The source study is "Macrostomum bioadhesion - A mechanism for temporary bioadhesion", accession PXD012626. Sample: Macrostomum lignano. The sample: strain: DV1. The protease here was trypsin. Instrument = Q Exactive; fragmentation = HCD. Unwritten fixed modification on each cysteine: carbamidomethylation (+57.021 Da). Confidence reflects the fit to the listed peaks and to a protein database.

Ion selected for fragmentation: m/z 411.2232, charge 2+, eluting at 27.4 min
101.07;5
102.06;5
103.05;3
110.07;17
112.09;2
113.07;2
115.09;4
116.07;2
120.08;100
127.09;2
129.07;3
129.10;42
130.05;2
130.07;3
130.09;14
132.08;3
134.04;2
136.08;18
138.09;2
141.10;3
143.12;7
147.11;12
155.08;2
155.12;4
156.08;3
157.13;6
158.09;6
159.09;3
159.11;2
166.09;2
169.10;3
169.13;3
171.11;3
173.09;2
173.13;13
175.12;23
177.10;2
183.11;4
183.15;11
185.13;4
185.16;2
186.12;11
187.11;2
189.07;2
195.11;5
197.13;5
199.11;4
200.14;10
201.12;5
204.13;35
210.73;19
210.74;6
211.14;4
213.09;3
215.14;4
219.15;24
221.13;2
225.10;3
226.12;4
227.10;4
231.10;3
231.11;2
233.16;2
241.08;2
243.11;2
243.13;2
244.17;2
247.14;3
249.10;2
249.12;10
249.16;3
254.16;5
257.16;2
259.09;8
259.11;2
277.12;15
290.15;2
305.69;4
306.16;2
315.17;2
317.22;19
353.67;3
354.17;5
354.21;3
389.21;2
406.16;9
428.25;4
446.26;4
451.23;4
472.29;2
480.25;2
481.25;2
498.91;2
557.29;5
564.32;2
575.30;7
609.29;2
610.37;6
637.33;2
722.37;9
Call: VFEELGK
Confidence: very high, 99%
Lower-ranked matches: none
Modified residues: none; Chemical formula: C38H60N8O12; Error: -1.5 ppm; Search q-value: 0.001
Explained peaks: 120.08 imm. F | 129.10 y1-H2O | 204.13 y2 | 219.15 a2 | 317.22 y3 | 130.09 y1-NH3 | 147.11 y1 | 186.12 y2-H2O | 722.37 y6 | 406.16 internal FEE | 575.30 y5 | 557.29 y5-H2O | 102.06 imm. E | 428.25 y4-H2O | 446.26 y4 | 247.14 b2 | 187.11 y2-NH3